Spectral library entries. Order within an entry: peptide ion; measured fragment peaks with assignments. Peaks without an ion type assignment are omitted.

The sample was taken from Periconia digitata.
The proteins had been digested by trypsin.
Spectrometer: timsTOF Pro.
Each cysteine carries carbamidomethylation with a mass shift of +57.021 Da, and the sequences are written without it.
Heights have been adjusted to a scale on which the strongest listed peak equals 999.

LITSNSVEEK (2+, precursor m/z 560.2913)
199.176=40 a2+
215.138=18 int IT
258.141=25 y2-H2O+
504.258=10 y4+
551.283=55 parent-H2O++
591.293=86 y5+
775.337=21 y7-NH3+
792.368=118 y7+
844.423=23 b8+
875.395=15 y8-H2O+
893.415=999 y8+
989.465=28 y9-NH3+
1006.488=36 y9+
Match confidence: 0.99